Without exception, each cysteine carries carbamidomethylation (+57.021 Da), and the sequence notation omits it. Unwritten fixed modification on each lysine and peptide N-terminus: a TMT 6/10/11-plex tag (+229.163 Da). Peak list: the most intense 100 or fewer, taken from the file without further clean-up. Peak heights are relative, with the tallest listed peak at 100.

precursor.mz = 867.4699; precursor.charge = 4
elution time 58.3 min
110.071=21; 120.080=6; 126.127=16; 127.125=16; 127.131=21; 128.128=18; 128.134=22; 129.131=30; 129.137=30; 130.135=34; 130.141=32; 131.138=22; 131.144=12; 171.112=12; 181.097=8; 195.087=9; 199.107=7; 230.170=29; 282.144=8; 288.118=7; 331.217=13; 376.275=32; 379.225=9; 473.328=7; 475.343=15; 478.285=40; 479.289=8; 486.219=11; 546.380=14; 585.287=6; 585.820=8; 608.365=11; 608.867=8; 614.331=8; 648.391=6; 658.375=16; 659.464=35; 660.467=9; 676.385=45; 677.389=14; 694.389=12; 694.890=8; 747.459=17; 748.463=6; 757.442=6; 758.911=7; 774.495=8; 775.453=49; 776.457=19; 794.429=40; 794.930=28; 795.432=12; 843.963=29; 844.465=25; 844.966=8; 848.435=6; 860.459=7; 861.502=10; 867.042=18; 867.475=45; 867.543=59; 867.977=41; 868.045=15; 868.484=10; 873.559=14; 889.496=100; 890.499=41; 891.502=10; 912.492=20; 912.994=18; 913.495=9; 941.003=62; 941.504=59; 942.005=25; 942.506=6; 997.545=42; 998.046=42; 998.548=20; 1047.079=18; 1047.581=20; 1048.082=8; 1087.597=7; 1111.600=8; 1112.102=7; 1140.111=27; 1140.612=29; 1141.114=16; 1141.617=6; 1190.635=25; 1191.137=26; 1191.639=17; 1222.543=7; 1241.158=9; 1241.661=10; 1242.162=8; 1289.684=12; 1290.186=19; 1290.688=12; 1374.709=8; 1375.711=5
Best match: TFPTVNPTTGEVIGHVAEGDRADVDLAVK
Est. probability: 99%
Modified residues: only the fixed ones; Chemical formula: C147[13C]8H250N38[15N]2O49; Calculated monoisotopic mass: 3465.8509 Da; Error: -0.1 ppm; Species: Mus musculus; Order not fixed by the main ion series: P3-T4, G19-D20, R21-D23
Peak identities: 376.275 = y1, 475.343 = y2, 546.380 = y3, 659.464 = y4, 774.495 = y5, 873.559 = y6, 608.365 = y9++, 694.389 = y11++, 758.911 = y12++, 794.429 = y13++, 843.963 = y14++, 912.492 = y15++, 941.003 = y16++, 997.545 = y17++, 1047.079 = y18++, 1111.600 = y19++, 1140.111 = y20++, 1190.635 = y21++, 1241.158 = y22++, 1289.684 = y23++, 331.217 = b1, 478.285 = b2, 676.385 = b4, 775.453 = b5, 889.496 = b6, 1087.597 = b8, 1374.709 = b11, 658.375 = b4-H2O, 757.442 = b5-H2O, 648.391 = a4, 747.459 = a5, 861.502 = a6, 171.112 = internal IG, 181.097 = internal PT-H2O, 195.087 = internal GH, 199.107 = internal PT, 288.118 = internal TGE, 486.219 = internal PTTGE, 585.287 = internal PTTGEV, 110.071 = immonium H, 120.080 = immonium F, 230.170 = tag ion, 126.127 = reporter, 127.125 = reporter, 127.131 = reporter, 128.128 = reporter, 128.134 = reporter, 129.131 = reporter, 129.137 = reporter, 130.135 = reporter, 130.141 = reporter, 131.138 = reporter, 131.144 = reporter, 479.289 = b2 iso1, 608.867 = y9++ iso1, 660.467 = y4 iso1, 677.389 = b4 iso1, 694.890 = y11++ iso1, 748.463 = a5 iso1, 776.457 = b5 iso1, 794.930 = y13++ iso1, 795.432 = y13++ iso2, 844.465 = y14++ iso1, 844.966 = y14++ iso2, 890.499 = b6 iso1, 891.502 = b6 iso2, 912.994 = y15++ iso1, 913.495 = y15++ iso2, 941.504 = y16++ iso1, 942.005 = y16++ iso2, 942.506 = y16++ iso3, 998.046 = y17++ iso1, 998.548 = y17++ iso2, 1047.581 = y18++ iso1, 1048.082 = y18++ iso2, 1112.102 = y19++ iso1, 1140.612 = y20++ iso1, 1141.114 = y20++ iso2, 1141.617 = y20++ iso3, 1191.137 = y21++ iso1, 1191.639 = y21++ iso2, 1241.661 = y22++ iso1, 1242.162 = y22++ iso2, 1290.186 = y23++ iso1, 1290.688 = y23++ iso2, 1375.711 = b11 iso1

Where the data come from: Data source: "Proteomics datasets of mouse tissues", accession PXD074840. In terms of species, the sample is from Mus musculus. Conditions of this sample: strain: C57BL/6N; sex: male and female mixed in TMT set. Digestion of the proteins employed trypsin. Data were collected with HCD fragmentation on Orbitrap Exploris 240.